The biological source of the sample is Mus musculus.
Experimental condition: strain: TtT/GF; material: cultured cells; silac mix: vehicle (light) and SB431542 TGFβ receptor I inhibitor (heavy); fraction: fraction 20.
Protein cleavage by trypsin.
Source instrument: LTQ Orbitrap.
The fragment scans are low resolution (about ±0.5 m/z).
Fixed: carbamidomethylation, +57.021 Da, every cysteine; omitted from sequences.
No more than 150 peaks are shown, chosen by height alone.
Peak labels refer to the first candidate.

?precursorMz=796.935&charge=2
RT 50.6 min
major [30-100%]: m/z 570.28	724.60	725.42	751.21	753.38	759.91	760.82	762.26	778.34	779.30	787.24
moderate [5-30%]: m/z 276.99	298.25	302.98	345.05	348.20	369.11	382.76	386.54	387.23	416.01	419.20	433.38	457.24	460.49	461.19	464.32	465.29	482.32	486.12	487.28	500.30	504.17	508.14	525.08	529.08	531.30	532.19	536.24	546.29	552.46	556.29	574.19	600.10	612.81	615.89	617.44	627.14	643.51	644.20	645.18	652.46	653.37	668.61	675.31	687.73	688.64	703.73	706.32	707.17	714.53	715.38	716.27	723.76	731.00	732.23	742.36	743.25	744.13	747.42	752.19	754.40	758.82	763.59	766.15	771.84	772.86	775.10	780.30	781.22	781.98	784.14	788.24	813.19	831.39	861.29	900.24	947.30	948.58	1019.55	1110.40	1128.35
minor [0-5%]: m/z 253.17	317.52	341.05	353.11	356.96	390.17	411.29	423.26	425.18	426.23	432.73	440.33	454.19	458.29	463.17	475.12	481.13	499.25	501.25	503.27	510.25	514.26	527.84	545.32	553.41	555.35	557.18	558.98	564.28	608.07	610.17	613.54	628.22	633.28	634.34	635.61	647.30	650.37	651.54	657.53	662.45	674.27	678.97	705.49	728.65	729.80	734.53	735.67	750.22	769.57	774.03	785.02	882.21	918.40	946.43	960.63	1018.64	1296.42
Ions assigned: 465.29 = y5, 475.12 = b5, 546.29 = a6, 556.29 = b6-H2O, 574.19 = b6, 627.14 = b7-H2O, 645.18 = b7, 675.31 = y7, 703.73 = y15++, 732.23 = b8, 753.38 = y16++, 762.26 = y8, 813.19 = b9-H2O, 831.39 = b9, 861.29 = y9, 918.40 = b10, 948.58 = y10, 1019.55 = y11, 1128.35 = b12
Potential peptides:
- SVSSNVASVSPIPAGSK[Label:13C(6)] | very high
Theoretical neutral mass: 1591.8513 Da; Cleavages seen: 9 of 16; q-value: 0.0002; Source protein: Cytoplasmic dynein 1 light intermediate chain 1 (Dync1li1, Q8R1Q8); Location: 412-428; Organism: Mus musculus; Observed mass: 1591.855 Da